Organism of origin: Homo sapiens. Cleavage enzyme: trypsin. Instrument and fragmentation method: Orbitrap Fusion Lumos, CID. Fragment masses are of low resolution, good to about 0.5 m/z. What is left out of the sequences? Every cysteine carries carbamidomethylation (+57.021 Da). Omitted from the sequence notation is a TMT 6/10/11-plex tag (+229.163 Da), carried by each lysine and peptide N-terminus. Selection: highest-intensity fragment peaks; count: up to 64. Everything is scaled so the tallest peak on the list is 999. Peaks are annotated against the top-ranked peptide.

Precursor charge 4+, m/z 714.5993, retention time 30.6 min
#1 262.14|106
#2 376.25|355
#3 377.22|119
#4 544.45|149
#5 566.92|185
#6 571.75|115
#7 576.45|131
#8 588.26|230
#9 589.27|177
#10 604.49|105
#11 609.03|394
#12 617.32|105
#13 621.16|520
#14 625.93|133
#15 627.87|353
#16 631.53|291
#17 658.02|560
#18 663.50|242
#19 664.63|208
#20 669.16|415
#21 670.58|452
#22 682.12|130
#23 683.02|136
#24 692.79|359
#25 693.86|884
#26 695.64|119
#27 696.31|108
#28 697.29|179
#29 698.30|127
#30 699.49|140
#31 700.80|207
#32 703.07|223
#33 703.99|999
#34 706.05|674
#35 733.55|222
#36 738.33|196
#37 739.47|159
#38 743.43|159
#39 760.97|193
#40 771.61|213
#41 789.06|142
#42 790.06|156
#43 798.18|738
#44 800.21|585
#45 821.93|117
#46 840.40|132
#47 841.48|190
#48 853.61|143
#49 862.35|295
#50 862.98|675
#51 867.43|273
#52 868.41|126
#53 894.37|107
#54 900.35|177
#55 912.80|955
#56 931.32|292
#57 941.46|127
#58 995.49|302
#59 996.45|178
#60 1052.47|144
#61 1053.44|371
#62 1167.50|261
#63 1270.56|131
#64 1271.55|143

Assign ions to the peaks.
m/z 376.25: y1 +K
m/z 576.45: y3 +SI
m/z 604.49: y8++
m/z 669.16: y9++ +E
m/z 733.55: y10++ +E
m/z 798.18: y11++ +E
m/z 862.35: y12++ +E
m/z 931.32: y13++ +H
m/z 621.16: y13+++
m/z 738.33: b4
m/z 867.43: b5 +E
m/z 995.49: b6 +Q
m/z 566.92: b7++ +H
m/z 631.53: b8++ +E
m/z 853.61: y5 or y12-H2O++
m/z 377.22: y1 isotope
m/z 868.41: b5 isotope
m/z 996.45: b6 isotope

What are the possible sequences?
YSEEEQHEEEERPTNYSIK
Posterior probability: 99%
Alternatives: nothing close

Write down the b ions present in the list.
b4, b5, b6, b7 and b8.

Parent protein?
Adenomatous polyposis coli protein (APC, P25054), residues 1147 to 1165.

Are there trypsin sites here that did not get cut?
None present.

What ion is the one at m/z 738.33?
m/z 738.33 is identified as b4, representing the first 4 residues (YSEE), charge 1+.